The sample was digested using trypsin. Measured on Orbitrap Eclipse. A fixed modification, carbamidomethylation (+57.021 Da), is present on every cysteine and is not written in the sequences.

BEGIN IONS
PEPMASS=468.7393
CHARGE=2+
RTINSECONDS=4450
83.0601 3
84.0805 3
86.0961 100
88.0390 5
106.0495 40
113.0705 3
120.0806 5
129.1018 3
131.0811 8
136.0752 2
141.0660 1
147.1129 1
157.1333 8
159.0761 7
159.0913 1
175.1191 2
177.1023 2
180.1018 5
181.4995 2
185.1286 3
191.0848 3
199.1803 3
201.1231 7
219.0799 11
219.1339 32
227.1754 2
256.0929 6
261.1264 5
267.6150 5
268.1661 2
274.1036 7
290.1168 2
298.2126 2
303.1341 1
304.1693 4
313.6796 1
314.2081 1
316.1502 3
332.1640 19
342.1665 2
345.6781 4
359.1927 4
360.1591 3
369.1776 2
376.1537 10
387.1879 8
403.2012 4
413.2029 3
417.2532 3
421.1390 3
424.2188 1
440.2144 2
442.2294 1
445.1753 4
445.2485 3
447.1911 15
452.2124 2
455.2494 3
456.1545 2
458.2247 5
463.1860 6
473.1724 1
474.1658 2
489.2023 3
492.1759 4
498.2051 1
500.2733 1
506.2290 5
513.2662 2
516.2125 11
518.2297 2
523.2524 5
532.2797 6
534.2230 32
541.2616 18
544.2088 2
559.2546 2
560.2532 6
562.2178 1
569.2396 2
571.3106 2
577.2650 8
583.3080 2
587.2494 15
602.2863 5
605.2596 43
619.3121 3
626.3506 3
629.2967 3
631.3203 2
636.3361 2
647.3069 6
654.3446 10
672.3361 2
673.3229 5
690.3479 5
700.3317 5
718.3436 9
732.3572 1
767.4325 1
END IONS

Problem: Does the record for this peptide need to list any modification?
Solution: Yes, the peptide carries oxidation on M5.

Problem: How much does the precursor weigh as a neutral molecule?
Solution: Subtract 1.00728 from the m/z and multiply the result by 2: 935.464 Da.

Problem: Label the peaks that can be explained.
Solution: 106.0495 -> y_1, 219.1339 -> y_2, 159.0761 -> b_2, 274.1036 -> b_3, 387.1879 -> b_4, 534.2230 -> b_5, 605.2596 -> b_6, 718.3436 -> b_7, 88.0390 -> y_1-H2O, 201.1231 -> y_2-H2O, 314.2081 -> y_3-H2O, 532.2797 -> y_5-H2O, 141.0660 -> b_2-H2O, 256.0929 -> b_3-H2O, 369.1776 -> b_4-H2O, 516.2125 -> b_5-H2O, 541.2616 -> b_6-CH4SO, 587.2494 -> b_6-H2O, 654.3446 -> b_7-CH4SO, 700.3317 -> b_7-H2O, 767.4325 -> b_8-CH4SO, 131.0811 -> a_2, 359.1927 -> a_4, 506.2290 -> a_5, 577.2650 -> a_6, 690.3479 -> a_7, 157.1333 -> internal-AI-CO, 185.1286 -> internal-AI, 191.0848 -> internal-M(+15.99)A-CO, 199.1803 -> internal-IL-CO, 219.0799 -> internal-M(+15.99)A, 227.1754 -> internal-IL, 261.1264 -> internal-LM(+15.99), 298.2126 -> internal-AIL, 316.1502 -> internal-SDL, 332.1640 -> internal-LM(+15.99)A, 376.1537 -> internal-DLM(+15.99), 445.2485 -> internal-LM(+15.99)AI, 447.1911 -> internal-DLM(+15.99)A, 463.1860 -> internal-SDLM(+15.99), 86.0961 -> Imm-L/I

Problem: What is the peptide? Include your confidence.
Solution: ASDLM(+15.99)AILS [0.99]

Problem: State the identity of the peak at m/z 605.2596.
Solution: What appears at m/z 605.2596 is b_6, namely the first 6 residues (ASDLMA), charge 1+.